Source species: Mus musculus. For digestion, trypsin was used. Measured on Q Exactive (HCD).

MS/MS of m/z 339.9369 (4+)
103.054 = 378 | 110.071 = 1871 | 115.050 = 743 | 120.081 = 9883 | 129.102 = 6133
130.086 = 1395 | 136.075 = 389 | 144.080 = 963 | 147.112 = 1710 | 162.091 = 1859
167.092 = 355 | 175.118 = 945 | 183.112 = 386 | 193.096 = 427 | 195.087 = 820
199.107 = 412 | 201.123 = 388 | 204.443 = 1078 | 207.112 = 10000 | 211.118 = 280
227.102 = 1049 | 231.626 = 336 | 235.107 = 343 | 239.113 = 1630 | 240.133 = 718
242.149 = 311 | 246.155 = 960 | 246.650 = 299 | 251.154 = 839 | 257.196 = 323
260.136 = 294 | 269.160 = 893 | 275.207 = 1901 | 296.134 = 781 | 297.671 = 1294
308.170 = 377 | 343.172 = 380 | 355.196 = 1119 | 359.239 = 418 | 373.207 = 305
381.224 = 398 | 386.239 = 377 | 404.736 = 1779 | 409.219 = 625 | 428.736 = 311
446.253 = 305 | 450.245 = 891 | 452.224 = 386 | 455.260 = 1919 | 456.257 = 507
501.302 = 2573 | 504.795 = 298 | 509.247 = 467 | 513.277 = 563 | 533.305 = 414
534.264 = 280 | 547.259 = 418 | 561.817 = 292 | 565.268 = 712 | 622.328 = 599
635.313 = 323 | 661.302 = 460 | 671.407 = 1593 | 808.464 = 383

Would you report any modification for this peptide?
No modifications to list.

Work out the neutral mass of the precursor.
(m/z − 1.00728) × 4 = 1355.718 Da.

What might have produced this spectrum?
SFGGVTHGLPEKK - secure

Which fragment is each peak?
- 110.071: immonium H
- 115.050: internal GG
- 120.081: immonium F
- 129.102: y1-H2O
- 130.086: y1-NH3
- 147.112: y1
- 167.092: internal HG-CO
- 183.112: internal VT-H2O
- 195.087: internal HG
- 199.107: internal PE-CO
- 201.123: internal VT
- 207.112: a2
- 211.118: internal TH-CO
- 227.102: internal PE
- 235.107: b2
- 239.113: internal TH
- 242.149: y4-H2O^2
- 251.154: y4^2
- 257.196: y2-H2O
- 275.207: y2
- 296.134: internal THG
- 308.170: internal HGL
- 355.196: internal PEK
- 386.239: y3-H2O
- 404.736: y7^2
- 409.219: internal THGL
- 446.253: y8-H2O^2
- 455.260: y8^2
- 501.302: y4
- 504.795: y9^2
- 533.305: y10^2
- 561.817: y11^2
- 671.407: y6
- 808.464: y7

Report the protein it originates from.
Very long-chain specific acyl-CoA dehydrogenase, mitochondrial (Acadvl, P50544), residues 288 to 300.

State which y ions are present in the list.
y1, y2, y4, y6, y7, y8, y9, y10 and y11.

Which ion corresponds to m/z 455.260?
m/z 455.260 is labelled y8^2, which refers to the last 8 residues (THGLPEKK), charge 2+.

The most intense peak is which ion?
The identity of the m/z 207.112 peak is a2: the first 2 residues (SF), charge 1+, minus CO.